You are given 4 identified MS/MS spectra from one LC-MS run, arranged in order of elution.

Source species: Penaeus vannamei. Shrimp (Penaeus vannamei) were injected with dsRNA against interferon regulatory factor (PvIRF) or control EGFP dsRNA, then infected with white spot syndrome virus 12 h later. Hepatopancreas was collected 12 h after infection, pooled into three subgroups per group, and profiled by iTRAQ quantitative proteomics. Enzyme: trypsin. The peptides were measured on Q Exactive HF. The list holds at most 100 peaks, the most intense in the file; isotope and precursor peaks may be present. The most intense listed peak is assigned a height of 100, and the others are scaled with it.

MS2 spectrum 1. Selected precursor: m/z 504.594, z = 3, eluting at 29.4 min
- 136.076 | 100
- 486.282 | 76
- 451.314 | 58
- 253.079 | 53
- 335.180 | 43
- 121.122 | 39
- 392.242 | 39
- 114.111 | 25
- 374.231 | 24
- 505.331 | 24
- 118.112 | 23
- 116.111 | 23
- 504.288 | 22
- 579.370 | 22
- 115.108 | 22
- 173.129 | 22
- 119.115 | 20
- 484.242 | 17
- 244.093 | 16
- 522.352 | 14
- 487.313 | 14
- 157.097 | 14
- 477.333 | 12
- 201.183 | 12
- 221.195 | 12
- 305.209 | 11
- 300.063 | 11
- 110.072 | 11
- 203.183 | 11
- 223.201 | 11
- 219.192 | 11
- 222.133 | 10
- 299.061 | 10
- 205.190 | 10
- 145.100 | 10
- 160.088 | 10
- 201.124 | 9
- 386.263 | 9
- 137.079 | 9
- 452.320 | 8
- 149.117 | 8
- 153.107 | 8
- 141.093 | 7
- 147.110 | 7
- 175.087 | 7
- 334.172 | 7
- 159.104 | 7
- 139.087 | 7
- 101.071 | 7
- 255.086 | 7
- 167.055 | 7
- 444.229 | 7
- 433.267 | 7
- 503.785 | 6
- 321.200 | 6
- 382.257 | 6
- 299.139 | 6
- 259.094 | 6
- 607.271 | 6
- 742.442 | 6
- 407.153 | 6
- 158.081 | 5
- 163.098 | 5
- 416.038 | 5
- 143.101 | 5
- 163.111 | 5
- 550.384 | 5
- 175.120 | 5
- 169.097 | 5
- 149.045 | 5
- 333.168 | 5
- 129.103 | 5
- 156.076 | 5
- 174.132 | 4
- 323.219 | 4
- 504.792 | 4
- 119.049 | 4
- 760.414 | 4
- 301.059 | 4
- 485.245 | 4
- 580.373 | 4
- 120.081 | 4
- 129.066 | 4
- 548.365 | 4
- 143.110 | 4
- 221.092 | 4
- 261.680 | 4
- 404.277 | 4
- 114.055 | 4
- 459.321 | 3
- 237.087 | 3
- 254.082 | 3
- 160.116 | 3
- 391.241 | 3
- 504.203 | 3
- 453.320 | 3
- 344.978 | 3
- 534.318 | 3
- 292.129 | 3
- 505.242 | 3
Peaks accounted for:
  451.314 y1
  522.352 y2
  261.680 y2++
  579.370 y3
  742.442 y4
  201.124 b2
  607.271 b5
  173.129 a2
  292.129 int. YGA
  407.153 int. DQY
  101.071 Imm-Q
  136.076 Imm-Y
  305.209 cleaved tag
  114.111 tag reporter
  115.108 tag reporter
  116.111 tag reporter
  118.112 tag reporter
  119.115 tag reporter
  121.122 tag reporter
  137.079 Imm-Y iso1
  174.132 a2 iso1
  452.320 y1 iso1
  453.320 y1 iso2
  580.373 y3 iso1
Putative peptide: TVDQYYYGAK(+304.21), very strong, 99%
Chemical formula: C63[13C]7H102N15[15N]O21; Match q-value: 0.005

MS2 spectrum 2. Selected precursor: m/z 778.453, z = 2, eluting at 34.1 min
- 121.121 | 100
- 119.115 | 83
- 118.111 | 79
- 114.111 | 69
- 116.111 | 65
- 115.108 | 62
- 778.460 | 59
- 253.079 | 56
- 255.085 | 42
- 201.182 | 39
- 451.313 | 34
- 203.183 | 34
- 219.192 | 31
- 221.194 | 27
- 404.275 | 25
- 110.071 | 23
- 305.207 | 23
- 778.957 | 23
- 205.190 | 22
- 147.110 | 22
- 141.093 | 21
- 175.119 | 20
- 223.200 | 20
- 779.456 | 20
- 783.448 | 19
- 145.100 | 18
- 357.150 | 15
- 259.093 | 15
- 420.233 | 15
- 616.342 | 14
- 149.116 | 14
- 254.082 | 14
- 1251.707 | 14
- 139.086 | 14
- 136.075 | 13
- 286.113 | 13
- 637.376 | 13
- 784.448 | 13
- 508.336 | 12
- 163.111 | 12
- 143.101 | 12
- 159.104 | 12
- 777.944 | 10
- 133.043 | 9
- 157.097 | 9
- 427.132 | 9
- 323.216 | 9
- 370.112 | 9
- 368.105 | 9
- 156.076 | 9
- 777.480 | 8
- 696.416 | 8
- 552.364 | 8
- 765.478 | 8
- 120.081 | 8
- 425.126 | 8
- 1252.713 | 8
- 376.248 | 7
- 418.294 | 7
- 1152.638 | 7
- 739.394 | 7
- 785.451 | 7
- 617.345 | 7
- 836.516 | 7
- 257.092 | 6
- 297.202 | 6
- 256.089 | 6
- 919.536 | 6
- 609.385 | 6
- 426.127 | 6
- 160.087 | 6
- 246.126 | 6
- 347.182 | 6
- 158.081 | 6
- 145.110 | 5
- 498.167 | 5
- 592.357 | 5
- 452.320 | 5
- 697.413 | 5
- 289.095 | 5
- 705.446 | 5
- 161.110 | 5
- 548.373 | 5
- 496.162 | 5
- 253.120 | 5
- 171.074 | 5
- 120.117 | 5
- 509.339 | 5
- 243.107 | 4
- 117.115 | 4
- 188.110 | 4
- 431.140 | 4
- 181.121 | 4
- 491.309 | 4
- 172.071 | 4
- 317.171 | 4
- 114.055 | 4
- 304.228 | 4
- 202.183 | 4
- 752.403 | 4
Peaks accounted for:
  451.313 y1
  637.376 y3
  752.403 y4
  1152.638 y8
  404.275 b1
  491.309 b2
  592.357 b3
  705.446 b4
  919.536 b6
  778.460 precursor++
  114.111 tag reporter
  115.108 tag reporter
  116.111 tag reporter
  117.115 tag reporter
  118.111 tag reporter
  119.115 tag reporter
  120.117 tag reporter
  121.121 tag reporter
  452.320 y1 iso1
  778.957 precursor++ iso1
  779.456 precursor++ iso2
Putative peptide: (+304.21)-VSTIVDGEK(+304.21), strong, 90%
Chemical formula: C54[13C]14H118N16[15N]2O22; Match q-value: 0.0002; Peptide ends: one end was not made by the enzyme

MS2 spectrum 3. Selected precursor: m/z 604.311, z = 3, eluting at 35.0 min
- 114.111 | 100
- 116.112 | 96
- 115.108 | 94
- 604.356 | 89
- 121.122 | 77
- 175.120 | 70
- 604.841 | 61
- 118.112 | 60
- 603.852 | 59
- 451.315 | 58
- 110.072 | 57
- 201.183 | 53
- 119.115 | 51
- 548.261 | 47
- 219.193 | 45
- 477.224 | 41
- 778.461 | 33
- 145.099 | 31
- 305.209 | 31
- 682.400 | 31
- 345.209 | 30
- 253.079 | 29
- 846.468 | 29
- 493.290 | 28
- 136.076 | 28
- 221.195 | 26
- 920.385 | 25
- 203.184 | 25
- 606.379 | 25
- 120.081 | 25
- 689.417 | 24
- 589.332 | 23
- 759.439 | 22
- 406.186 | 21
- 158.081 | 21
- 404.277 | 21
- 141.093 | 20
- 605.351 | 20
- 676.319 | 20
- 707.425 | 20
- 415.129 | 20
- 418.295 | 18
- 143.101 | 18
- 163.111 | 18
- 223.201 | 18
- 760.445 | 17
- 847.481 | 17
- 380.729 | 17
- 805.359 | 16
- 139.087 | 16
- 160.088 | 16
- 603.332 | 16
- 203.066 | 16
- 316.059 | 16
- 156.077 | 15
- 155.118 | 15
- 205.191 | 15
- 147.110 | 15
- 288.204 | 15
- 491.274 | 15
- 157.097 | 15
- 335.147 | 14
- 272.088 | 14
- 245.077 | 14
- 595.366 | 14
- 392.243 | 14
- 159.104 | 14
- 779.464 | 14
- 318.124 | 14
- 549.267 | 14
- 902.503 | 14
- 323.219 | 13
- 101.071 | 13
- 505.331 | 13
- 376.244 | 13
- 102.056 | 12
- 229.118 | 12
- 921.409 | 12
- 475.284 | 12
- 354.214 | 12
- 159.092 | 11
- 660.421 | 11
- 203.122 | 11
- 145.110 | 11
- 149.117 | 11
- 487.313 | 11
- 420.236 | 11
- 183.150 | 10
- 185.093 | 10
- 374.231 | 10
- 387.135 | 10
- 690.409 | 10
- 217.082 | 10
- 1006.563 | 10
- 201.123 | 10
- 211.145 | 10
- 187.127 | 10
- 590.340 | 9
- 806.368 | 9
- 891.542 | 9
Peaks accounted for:
  175.120 y1
  335.147 y2
  406.186 y3
  477.224 y4
  548.261 y5
  676.319 y6
  805.359 y7
  920.385 y8
  392.243 b1
  493.290 b2
  606.379 b3
  707.425 b4
  778.461 b5
  891.542 b6
  1006.563 b7
  318.124 y2-NH3
  475.284 b2-H2O
  689.417 b4-H2O
  101.071 Imm-Q
  102.056 Imm-E
  114.111 tag reporter
  115.108 tag reporter
  116.112 tag reporter
  118.112 tag reporter
  119.115 tag reporter
  121.122 tag reporter
  549.267 y5 iso1
  779.464 b5 iso1
  806.368 y7 iso1
Putative peptide: (+304.21)-STITALDEQAAAC(+57.02)R, very strong, 99%
Chemical formula: C67[13C]7H127N22[15N]O27S; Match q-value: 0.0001; Peptide ends: one end was not made by the enzyme

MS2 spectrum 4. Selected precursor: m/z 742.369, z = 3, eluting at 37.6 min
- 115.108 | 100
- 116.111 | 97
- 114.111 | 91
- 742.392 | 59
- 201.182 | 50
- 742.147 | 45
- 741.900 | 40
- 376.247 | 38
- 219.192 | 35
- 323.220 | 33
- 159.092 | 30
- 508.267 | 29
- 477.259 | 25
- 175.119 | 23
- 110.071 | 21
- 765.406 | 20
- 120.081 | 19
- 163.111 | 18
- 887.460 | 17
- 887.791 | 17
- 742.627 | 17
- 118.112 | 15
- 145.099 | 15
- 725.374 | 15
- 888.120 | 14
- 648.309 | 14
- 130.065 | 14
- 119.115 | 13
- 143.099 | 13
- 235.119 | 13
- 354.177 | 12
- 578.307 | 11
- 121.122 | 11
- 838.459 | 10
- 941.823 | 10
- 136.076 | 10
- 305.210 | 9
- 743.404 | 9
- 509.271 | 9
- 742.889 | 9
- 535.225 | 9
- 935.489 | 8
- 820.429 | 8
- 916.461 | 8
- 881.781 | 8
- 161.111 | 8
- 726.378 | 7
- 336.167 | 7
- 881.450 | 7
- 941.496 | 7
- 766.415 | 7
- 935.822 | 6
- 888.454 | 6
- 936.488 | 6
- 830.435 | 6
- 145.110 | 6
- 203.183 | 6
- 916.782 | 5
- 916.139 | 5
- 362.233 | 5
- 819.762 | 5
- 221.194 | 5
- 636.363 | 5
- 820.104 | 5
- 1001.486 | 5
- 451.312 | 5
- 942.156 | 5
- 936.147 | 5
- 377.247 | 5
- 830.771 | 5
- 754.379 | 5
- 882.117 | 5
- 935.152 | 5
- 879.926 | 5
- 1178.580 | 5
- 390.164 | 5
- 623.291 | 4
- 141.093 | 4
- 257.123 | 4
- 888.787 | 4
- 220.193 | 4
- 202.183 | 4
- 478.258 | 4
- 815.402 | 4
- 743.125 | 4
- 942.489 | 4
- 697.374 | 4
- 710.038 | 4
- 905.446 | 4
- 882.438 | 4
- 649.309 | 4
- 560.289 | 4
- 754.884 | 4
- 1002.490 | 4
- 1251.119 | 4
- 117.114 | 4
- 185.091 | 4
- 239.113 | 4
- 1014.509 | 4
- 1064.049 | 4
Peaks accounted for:
  257.123 y2
  354.177 y3
  1001.486 y9
  376.247 b1
  636.363 b3
  765.406 b4
  815.402 b12++
  879.926 b13++
  239.113 y2-H2O
  336.167 y3-H2O
  390.164 int. PYE
  535.225 int. PGHNE
  648.309 int. PGHNEI
  110.071 Imm-H
  136.076 Imm-Y
  159.092 Imm-W
  305.210 cleaved tag
  114.111 tag reporter
  115.108 tag reporter
  116.111 tag reporter
  117.114 tag reporter
  118.112 tag reporter
  119.115 tag reporter
  121.122 tag reporter
  377.247 b1 iso1
  649.309 int. PGHNEI iso1
  766.415 b4 iso1
  1002.490 y9 iso1
Putative peptide: (+304.21)-APYEWTTAPGHNEIPHT, very strong, 99%
Chemical formula: C94[13C]7H145N26[15N]O30; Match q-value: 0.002; Peptide ends: one end was not made by the enzyme